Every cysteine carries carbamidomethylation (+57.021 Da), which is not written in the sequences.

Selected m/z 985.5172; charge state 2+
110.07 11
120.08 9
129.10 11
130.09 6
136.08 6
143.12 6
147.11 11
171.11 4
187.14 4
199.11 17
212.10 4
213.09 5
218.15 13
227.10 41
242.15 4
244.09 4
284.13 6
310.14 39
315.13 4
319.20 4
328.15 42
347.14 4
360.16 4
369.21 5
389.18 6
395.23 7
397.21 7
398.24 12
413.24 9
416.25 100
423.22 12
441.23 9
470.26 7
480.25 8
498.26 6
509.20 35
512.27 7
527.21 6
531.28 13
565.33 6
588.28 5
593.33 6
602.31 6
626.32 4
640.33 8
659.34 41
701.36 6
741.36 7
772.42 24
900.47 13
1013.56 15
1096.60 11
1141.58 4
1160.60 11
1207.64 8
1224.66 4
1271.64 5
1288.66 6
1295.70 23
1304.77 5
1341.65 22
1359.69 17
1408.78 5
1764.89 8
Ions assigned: 147.11 y_1 | 218.15 y_2 | 319.20 y_3 | 416.25 y_4 | 531.28 y_5 | 602.31 y_6 | 659.34 y_7 | 772.42 y_8 | 900.47 y_9 | 1013.56 y_10 | 1160.60 y_11 | 1288.66 y_12 | 1359.69 y_13 | 171.11 b_2 | 397.21 b_4 | 498.26 b_5 | 129.10 y_1-H2O | 130.09 y_1-NH3 | 398.24 y_4-H2O | 1096.60 y_11-CH4SO | 1224.66 y_12-CH4SO | 1271.64 y_12-NH3 | 1295.70 y_13-CH4SO | 1408.78 y_14-CH4SO | 480.25 b_5-H2O | 593.33 b_6-H2O | 143.12 a_2 | 369.21 a_4 | 470.26 a_5 | 199.11 int(PT) | 213.09 int(DP) | 227.10 int(PE) | 242.15 int(LQ) | 244.09 int(GAD) | 284.13 int(ADP) | 310.14 int(PET-H2O) | 328.15 int(PET) | 347.14 int(AQM[+15.9949]) | 389.18 int(QM[+15.9949]L) | 441.23 int(LPET) | 512.27 int(PETIA) | 640.33 int(PETIAQ)
Shortlist:
1. GLPETIAQM[+15.9949]LQIGADPTAK (0.99)
Error: +0.4 ppm
Order not fixed by the main ion series: G1-L2, P3-E4

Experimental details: Species in the dataset: Spodoptera frugiperda and Trichoplusia ni. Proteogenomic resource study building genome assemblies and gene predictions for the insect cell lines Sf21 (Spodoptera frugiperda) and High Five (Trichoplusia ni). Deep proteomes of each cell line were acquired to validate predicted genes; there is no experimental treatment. The sample: strain: Sf21; material: cells; extract: tryptic peptides, high pH reversed-phase prefractionated; method: MaxQuant Andromeda peak list, HCD FTMS. The digestion used trypsin. The peak lists were processed by MaxQuant, which moves fragments of known charge to their 1+ m/z.